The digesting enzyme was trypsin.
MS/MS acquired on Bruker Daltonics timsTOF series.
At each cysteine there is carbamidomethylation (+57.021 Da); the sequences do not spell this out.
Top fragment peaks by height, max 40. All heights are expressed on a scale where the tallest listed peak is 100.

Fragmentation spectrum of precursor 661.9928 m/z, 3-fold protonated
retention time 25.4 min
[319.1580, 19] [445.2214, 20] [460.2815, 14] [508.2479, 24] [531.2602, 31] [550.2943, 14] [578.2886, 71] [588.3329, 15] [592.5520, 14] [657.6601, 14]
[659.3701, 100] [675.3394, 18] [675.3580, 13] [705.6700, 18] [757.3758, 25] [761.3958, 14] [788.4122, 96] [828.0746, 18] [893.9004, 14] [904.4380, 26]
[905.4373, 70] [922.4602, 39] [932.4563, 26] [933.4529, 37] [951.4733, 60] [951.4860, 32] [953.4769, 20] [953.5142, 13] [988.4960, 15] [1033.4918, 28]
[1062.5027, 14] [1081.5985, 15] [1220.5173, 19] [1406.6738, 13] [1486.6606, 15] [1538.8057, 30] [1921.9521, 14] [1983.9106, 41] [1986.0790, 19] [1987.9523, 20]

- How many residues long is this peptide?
  The peptide has 17 residues.

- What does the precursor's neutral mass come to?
  Using (m/z − 1.00728) × 3, the mass is 1982.957 Da.

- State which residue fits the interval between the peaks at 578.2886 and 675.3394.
  A difference of 97.0508 is observed; it matches proline (P), residue mass 97.0528.

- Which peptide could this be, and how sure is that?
  TPEHLPTEQYEAQLAEK (99%)

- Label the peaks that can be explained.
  {"508.2479": "b9-H2O 2+", "531.2602": "y9-H2O 2+", "550.2943": "a5", "578.2886": "b5", "588.3329": "y5", "659.3701": "y6", "675.3394": "b6", "788.4122": "y7", "905.4373": "b8", "951.4733": "y8", "1033.4918": "b9", "1062.5027": "y9-NH3", "1406.6738": "y12"}

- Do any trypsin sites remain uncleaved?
  There are none.

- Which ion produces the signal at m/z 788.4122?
  m/z 788.4122 represents y7, namely the last 7 residues (EAQLAEK), charge 1+.

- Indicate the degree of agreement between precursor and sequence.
  -1.0 ppm, based on a calculated m/z of 661.9935.